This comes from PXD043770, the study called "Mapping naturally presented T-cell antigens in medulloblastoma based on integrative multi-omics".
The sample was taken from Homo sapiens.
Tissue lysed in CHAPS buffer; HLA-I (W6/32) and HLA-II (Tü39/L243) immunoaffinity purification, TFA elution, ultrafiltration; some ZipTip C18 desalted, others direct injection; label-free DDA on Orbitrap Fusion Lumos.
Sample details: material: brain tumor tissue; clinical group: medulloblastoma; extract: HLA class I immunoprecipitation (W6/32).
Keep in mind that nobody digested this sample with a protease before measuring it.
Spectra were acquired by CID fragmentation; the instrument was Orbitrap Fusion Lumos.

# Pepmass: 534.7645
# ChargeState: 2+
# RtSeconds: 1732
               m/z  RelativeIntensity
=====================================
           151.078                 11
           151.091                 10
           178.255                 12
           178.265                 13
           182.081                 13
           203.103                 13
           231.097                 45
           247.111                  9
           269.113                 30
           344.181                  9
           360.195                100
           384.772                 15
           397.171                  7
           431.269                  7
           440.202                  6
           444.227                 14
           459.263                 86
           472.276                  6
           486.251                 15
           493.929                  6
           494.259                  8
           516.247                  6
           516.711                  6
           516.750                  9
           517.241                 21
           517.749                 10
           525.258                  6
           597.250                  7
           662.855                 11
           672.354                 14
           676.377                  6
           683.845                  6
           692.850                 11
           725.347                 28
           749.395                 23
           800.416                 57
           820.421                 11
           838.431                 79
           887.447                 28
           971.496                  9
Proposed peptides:
* TEIKEAQSY (prob. 99%)
Chemical formula: C46H73N11O18
Mass error: +0.9 ppm
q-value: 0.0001
Source protein: Teashirt homolog 1 (TSHZ1, Q6ZSZ6)
Location: 51-59
Identified fragments:
mz,ion
182.081,y1
269.113,y2
397.171,y3
597.250,y5
725.347,y6
838.431,y7
231.097,b2
344.181,b3
472.276,b4
672.354,b6
800.416,b7
887.447,b8
444.227,b8^2+
820.421,y7-H2O
203.103,a2